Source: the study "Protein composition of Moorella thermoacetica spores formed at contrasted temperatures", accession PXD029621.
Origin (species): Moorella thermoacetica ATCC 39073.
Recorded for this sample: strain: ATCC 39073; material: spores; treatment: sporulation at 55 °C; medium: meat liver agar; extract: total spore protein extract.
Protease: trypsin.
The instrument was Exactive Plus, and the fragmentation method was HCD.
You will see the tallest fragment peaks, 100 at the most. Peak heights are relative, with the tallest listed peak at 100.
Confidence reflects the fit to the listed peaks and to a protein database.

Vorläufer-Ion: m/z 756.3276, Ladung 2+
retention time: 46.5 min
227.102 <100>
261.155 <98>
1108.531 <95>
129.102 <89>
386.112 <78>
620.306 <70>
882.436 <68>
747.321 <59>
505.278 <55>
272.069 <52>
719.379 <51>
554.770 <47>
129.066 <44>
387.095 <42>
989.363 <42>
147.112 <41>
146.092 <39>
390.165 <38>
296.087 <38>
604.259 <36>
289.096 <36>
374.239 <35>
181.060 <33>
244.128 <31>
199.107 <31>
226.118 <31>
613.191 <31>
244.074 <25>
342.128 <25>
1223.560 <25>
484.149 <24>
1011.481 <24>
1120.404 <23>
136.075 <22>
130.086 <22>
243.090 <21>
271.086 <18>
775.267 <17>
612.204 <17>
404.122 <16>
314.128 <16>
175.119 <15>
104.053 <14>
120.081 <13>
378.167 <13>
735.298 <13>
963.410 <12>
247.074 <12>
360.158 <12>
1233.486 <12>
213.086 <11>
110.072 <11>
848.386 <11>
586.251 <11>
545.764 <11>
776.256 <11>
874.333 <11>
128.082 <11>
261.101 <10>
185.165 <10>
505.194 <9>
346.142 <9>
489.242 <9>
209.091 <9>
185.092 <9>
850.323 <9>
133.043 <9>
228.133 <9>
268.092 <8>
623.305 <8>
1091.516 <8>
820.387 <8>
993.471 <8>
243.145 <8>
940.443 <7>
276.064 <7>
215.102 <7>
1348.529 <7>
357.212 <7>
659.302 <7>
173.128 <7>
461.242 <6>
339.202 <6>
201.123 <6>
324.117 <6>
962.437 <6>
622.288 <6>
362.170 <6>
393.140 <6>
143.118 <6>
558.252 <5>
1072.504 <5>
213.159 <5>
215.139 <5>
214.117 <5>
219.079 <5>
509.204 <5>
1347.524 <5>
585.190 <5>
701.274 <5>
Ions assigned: 147.112: y1+, 261.155: y2+, 374.239: y3+, 505.278: y4+, 620.306: y5+, 719.379: y6+, 882.436: y7+, 1011.481: y8+, 1108.531: y9+, 554.770: y9++, 1223.560: y10+, 289.096: b2+, 404.122: b3+, 129.102: y1-H2O+, 130.086: y1-NH3+, 243.145: y2-H2O+, 244.128: y2-NH3+, 357.212: y3-NH3+, 993.471: y8-H2O+, 545.764: y9-H2O++, 271.086: b2-H2O+, 272.069: b2-NH3+, 386.112: b3-H2O+, 387.095: b3-NH3+, 484.149: b4-NH3+, 612.204: b5-H2O+, 613.191: b5-NH3+, 775.267: b6-H2O+, 776.256: b6-NH3+, 874.333: b7-H2O+, 989.363: b8-H2O+, 1120.404: b9-H2O+, 1233.486: b10-H2O+, 1347.524: b11-H2O+, 261.101: a2+, 747.321: prec-H2O++, 185.092: int. DP-CO, 199.107: int. PE-CO, 209.091: int. PE-H2O, 213.086: int. DP, 215.102: int. VD, 219.079: int. DM-CO, 227.102: int. PE, 228.133: int. LN, 247.074: int. DM, 276.064: int. C[+57.0215]D, 324.117: int. DPE-H2O, 342.128: int. DPE, 346.142: int. VDM, 360.158: int. DML, 378.167: int. YVD, 390.165: int. PEY, 505.194: int. DPEY, 509.204: int. YVDM, 604.259: int. PEYVD, 735.298: int. PEYVDM, 104.053: imm. M, 133.043: imm. C(cam), 136.075: imm. Y, 1348.529: b11-H2O+ 13C
Rank 1: QC[+57.0215]DPEYVDMLNK (99%)
Precursor mass error: -1.7 ppm | Intensity explained: 78% | Bond coverage: 10 of 11 | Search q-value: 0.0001 | From protein: Zinc-finger protein (Moth_1192, Q2RJ83) | Residues: 70-81 | Residues the ladder does not order: Q1-C2